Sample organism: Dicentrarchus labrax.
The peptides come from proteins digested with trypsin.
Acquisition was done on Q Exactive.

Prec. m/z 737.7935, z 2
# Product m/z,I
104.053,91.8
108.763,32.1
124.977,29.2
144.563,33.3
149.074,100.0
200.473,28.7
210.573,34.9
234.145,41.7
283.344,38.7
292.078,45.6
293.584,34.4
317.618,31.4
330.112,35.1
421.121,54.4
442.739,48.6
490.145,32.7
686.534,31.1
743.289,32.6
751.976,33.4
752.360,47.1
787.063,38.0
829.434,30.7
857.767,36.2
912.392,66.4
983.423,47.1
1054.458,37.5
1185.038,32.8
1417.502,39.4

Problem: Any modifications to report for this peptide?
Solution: Affirmative: carbamidomethylation on C2 and carbamidomethylation on C6.

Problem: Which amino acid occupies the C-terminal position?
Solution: K = lysine.

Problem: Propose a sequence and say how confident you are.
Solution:
- MC[Carbamidomethyl]EAAC[Carbamidomethyl]SMNSVSK (confidence 0.99)

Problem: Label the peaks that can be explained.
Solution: imm M = 104.053 | y2 = 234.145 | b2 = 292.078 | b3 = 421.121 | y7 = 752.360 | y8 = 912.392 | y9 = 983.423 | y10 = 1054.458

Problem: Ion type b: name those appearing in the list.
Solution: b2 and b3.

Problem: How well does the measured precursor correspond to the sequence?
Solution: The error is +0.3 ppm, given a calculated m/z of 737.7933.

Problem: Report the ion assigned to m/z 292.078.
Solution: The identity of the m/z 292.078 peak is b2: the first 2 residues (MC), charge 1+.

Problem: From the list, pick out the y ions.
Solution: y2, y7, y8, y9 and y10.